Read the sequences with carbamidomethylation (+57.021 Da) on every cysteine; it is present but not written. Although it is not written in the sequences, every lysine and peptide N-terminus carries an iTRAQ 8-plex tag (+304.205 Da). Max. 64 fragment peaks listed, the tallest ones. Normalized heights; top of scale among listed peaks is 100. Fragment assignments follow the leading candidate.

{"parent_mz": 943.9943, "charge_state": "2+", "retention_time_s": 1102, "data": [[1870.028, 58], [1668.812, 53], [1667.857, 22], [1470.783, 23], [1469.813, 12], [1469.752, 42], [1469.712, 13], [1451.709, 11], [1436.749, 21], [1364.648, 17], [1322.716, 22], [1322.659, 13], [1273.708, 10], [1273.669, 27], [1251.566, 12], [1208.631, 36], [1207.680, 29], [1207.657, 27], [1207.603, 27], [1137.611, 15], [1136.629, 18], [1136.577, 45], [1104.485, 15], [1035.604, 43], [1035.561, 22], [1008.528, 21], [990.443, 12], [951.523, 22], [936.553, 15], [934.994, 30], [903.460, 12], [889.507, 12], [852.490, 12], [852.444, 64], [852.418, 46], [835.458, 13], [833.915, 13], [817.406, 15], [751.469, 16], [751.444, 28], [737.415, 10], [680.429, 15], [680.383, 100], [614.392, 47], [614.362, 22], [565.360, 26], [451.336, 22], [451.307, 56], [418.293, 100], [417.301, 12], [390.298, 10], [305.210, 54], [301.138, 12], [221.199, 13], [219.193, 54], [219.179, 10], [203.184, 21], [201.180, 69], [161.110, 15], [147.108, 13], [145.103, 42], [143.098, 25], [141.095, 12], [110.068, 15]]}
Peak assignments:
m/z 390.298: a1
m/z 418.293: b1
m/z 565.360: b2
m/z 614.392: y2
m/z 680.383: b3
m/z 737.415: b4
m/z 751.444: y3
m/z 852.444: b5
m/z 934.994: precursor-18^2
m/z 951.523: b6
m/z 1008.528: b7
m/z 1035.604: y6
m/z 1136.577: b8
m/z 1207.657: y8
m/z 1273.669: b9
m/z 1322.659: y9
m/z 1451.709: y10-18
m/z 1469.752: y10
Call: LFDGDVGQHYK
Probability correct: 0.99
Theoretical neutral mass: 1886.0148 Da
Precursor error: -21.6 ppm
Share of listed intensity explained: 38%
Bonds covered: 9 of 10
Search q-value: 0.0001
Protein's organism: Arachis hypogaea
Precursor neutral mass: 1885.974 Da
Residues the ladder does not order: Y10-K11

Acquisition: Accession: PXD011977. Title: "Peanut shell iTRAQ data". Species of origin: Arachis hypogaea. Digestion of the proteins employed trypsin. Measured on TripleTOF 5600.